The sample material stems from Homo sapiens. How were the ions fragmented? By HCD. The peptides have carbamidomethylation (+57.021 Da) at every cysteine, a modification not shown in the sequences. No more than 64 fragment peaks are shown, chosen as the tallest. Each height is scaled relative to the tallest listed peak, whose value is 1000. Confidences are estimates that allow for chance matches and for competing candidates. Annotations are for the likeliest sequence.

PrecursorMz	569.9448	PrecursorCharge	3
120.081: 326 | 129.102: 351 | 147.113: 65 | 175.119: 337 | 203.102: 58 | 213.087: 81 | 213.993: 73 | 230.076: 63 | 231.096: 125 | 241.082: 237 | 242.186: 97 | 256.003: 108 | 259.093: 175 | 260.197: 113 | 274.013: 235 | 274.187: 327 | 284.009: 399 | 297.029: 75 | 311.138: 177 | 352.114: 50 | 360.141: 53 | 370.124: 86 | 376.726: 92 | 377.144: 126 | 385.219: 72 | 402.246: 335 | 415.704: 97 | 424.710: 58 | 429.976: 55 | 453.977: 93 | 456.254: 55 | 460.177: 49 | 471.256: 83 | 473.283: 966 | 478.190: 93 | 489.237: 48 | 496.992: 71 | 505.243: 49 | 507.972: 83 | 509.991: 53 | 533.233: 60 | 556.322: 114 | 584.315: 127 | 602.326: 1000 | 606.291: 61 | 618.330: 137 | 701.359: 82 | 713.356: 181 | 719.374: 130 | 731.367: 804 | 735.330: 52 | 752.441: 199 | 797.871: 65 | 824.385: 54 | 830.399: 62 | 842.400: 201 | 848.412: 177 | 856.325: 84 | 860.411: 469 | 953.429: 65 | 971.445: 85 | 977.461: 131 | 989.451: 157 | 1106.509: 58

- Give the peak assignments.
  y1 +R	175.119
y2 +V	274.187
y3 +Q	402.246
y4 +A	473.283
y5 +E	602.326
y6 +E	731.367
y7 +E	860.411
y8 +E	989.451
y13²⁺	797.871
b2 +IK	242.186
b4 +ND	471.256
b5 +F	618.330
b6 +T	719.374
b7 +E	848.412
b7²⁺	424.710
b8 +E	977.461
b8²⁺	489.237
b9 +E	1106.509
y3-NH3	385.219
y4-NH3	456.254
y5-H2O	584.315
y6-H2O	713.356
y7-H2O	842.400
y8-H2O	971.445
b6-H2O	701.359
b7-H2O	830.399
b7-H2O²⁺	415.704
internal TE-CO	203.102
internal TE-H2O	213.087
internal ND	230.076
internal TE	231.096
internal EE-H2O	241.082
internal EE	259.093
internal TEE	360.141
internal NDF	377.144
internal NDFT	478.190
internal KNDF	505.243
immonium F	120.081

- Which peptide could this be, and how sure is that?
  IKNDFTEEEEAQVR, probability 99%

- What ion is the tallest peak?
  You are looking at y5 at m/z 602.326, which corresponds to the last 5 residues (EAQVR), charge 1+.

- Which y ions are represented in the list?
  y1, y2, y3, y4, y5, y6, y7, y8 and y13.